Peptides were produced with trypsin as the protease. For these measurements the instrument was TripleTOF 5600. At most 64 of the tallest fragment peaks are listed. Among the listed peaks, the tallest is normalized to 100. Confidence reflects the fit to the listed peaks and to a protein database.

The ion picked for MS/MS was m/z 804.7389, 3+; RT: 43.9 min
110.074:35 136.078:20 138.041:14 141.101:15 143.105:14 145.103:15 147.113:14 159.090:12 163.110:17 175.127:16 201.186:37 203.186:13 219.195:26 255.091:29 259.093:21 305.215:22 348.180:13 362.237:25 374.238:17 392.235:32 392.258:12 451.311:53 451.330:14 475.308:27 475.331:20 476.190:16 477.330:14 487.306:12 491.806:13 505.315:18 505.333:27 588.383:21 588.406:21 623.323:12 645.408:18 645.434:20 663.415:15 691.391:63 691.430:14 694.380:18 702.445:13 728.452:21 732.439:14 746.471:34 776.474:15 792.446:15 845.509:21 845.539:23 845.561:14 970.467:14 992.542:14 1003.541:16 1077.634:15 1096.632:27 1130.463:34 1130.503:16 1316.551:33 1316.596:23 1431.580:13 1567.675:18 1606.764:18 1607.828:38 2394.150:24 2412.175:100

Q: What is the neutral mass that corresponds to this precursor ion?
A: It comes to 2411.195 Da, via (m/z − 1.00728) × 3.

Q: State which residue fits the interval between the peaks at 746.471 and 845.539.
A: Between the peaks lies a gap of 99.068, matching valine (V), for which the residue mass is 99.068.

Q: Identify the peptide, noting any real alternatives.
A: (+304.21)-GLLGTVHNWC(+57.02)EAFSTYPR, probability 99%

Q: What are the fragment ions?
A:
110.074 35 ?
136.078 20 Imm-Y
138.041 14 ?
141.101 15 ?
143.105 14 ?
145.103 15 ?
147.113 14 ?
159.090 12 Imm-W
163.110 17 ?
175.127 16 ?
201.186 37 ?
203.186 13 ?
219.195 26 ?
255.091 29 ?
259.093 21 ?
305.215 22 tag ion
348.180 13 ?
362.237 25 b1
374.238 17 ?
392.235 32 ?
392.258 12 ?
451.311 53 ?
451.330 14 ?
475.308 27 ?
475.331 20 ?
476.190 16 ?
477.330 14 ?
487.306 12 ?
491.806 13 b7(2+)
505.315 18 ?
505.333 27 ?
588.383 21 ?
588.406 21 b3
623.323 12 y5
645.408 18 ?
645.434 20 b4
663.415 15 ?
691.391 63 ?
691.430 14 ?
694.380 18 ?
702.445 13 ?
728.452 21 b5-H2O
732.439 14 ?
746.471 34 b5
776.474 15 ?
792.446 15 ?
845.509 21 ?
845.539 23 b6
845.561 14 ?
970.467 14 y8
992.542 14 ?
1003.541 16 ?
1077.634 15 ?
1096.632 27 b8
1130.463 34 ?
1130.503 16 y9
1316.551 33 y10
1316.596 23 ?
1431.580 13 ?
1567.675 18 y12
1606.764 18 ?
1607.828 38 ?
2394.150 24 ?
2412.175 100 ?

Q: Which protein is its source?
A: Methyltransferase (Ahy_B02g058662, A0A445AF18), residues 577 to 594 (not unique: other genes encoding it, 1).

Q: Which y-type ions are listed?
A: y5, y8, y9, y10 and y12.